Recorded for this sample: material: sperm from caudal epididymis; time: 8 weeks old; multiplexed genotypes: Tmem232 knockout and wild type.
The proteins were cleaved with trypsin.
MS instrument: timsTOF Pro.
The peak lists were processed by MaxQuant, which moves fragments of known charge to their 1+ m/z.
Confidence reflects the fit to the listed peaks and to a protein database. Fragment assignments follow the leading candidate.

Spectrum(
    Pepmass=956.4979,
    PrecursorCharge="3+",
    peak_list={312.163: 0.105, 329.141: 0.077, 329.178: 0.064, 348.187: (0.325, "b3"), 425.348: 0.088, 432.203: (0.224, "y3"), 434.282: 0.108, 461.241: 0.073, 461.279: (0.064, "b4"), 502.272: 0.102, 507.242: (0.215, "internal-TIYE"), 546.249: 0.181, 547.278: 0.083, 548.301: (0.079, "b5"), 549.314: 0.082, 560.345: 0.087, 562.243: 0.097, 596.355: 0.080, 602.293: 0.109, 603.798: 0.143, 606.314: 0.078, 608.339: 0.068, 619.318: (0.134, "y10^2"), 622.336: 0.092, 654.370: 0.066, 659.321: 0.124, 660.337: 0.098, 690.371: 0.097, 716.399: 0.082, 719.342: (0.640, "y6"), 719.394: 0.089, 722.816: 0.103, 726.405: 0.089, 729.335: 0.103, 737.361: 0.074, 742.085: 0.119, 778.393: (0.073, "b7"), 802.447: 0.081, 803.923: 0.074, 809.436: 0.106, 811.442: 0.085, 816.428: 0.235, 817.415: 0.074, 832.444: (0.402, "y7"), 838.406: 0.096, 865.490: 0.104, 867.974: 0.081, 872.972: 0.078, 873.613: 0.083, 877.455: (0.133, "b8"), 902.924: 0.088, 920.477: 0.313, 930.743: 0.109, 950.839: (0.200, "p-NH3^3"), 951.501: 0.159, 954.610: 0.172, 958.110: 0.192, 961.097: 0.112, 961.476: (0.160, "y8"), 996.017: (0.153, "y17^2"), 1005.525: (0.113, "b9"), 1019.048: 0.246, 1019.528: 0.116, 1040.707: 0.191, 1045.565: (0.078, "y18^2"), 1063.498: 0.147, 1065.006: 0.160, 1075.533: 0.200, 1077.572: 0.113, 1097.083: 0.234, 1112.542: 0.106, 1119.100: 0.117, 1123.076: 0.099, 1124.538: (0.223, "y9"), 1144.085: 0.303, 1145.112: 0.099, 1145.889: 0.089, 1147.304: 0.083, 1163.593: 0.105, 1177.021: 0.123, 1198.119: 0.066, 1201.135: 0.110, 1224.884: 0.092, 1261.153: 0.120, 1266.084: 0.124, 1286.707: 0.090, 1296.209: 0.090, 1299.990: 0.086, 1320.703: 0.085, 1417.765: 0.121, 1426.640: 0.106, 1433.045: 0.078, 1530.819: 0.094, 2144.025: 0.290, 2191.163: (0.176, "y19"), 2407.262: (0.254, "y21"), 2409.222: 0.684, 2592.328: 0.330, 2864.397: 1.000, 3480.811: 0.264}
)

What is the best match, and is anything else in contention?
YLAISETVQEKPAVTIYELSSIPC[+57.0215]R (near certain)